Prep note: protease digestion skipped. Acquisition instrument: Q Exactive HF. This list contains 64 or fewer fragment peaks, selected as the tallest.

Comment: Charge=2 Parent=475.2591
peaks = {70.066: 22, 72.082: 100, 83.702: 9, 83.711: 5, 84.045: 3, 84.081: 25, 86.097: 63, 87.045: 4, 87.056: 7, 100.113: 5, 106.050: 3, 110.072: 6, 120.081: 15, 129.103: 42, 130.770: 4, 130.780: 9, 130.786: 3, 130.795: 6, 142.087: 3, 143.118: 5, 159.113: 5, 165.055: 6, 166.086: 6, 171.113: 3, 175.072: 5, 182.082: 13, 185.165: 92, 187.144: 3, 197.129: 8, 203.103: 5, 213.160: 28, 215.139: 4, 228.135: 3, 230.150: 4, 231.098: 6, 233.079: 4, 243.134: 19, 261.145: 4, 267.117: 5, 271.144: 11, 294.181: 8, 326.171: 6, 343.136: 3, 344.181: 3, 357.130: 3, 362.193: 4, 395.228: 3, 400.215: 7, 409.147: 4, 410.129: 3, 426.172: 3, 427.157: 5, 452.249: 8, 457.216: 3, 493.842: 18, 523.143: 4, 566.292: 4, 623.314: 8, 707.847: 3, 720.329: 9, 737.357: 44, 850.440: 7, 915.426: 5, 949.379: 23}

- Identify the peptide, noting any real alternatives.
  VLNGNGTKF
Confidence in the match: high

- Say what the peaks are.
  72.082 (imm(V)), 84.081 (imm(K-NH3)), 86.097 (imm(L/I)), 87.056 (imm(N)), 120.081 (imm(F)), 166.086 (y_1), 185.165 (a_2), 213.160 (b_2), 228.135 (internal LN), 230.150 (internal TK), 294.181 (y_2), 343.136 (internal NGNG), 395.228 (y_3), 452.249 (y_4), 566.292 (y_5), 623.314 (y_6), 720.329 (y_7-NH3), 737.357 (y_7), 850.440 (y_8)

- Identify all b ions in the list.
  b2.

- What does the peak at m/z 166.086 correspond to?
  That peak, m/z 166.086, is y_1: the last residue (F), charge 1+.